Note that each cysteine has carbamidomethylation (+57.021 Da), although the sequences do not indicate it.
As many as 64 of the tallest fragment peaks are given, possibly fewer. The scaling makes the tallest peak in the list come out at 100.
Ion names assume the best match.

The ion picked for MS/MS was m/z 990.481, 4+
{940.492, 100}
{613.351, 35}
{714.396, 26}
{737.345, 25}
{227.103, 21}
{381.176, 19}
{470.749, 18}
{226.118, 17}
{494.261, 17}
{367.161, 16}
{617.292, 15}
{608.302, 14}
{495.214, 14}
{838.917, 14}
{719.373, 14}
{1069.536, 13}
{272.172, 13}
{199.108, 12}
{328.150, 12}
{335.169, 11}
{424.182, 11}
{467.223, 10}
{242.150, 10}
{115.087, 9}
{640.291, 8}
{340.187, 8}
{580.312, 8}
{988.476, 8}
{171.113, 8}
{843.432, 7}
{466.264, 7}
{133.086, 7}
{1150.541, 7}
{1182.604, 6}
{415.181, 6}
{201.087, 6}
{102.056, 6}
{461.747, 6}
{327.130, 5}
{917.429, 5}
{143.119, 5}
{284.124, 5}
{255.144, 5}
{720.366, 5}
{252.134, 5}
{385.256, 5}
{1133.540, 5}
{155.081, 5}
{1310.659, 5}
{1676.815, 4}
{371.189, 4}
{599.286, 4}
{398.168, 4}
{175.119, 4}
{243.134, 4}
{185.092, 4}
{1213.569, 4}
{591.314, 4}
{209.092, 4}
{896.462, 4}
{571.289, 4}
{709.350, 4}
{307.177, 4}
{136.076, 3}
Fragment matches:
102.056	imm. E
136.076	imm. Y
143.119	a2
155.081	internal PG
171.113	b2
175.119	y1
185.092	internal PS
199.108	internal TP
201.087	internal AE
209.092	internal EP-H2O
226.118	internal PQ
227.103	internal EP
242.150	b3
243.134	internal EL
252.134	internal PGP
255.144	y2-NH3
272.172	y2
284.124	internal EPG
307.177	y5++
327.130	internal PGDG
328.150	internal TEP
340.187	internal PEL
367.161	internal PPGD
371.189	b4
381.176	internal PGPE
385.256	y3
398.168	internal PGDGA
415.181	internal PSTE
424.182	internal PPGDG
461.747	y8-H2O++
470.749	y8++
494.261	internal PGPEL
591.314	internal PGPELP
613.351	y5
617.292	internal PGSFLD
640.291	internal PSTEPQ
714.396	y6
838.917	y16++
843.432	y7
940.492	y8
1069.536	y9
1150.541	b11
1182.604	y10
1310.659	y12
1676.815	y16
First choice: GLAEPGSFLDYPSTEPQPGPELPPGDGALEPETPMLPR (0.90)
Elemental formula: C177H268N42O59S; Monoisotopic mass: 3957.8983 Da; Intensity explained: 76%; Cleavages seen: 15 of 37; Species: Homo sapiens; Observed mass: 3957.895 Da

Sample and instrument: Taxonomy: Homo sapiens. The sample: material: primary macrophages; treatment: influenza A virus infection (H3N2 Udorn); time: 6 h; extract: phosphopeptide enrichment (iron affinity); method: Q Exactive positive DDA top10 HCD, 110 min gradient. Protein cleavage by trypsin. MS2 fragmentation method: HCD.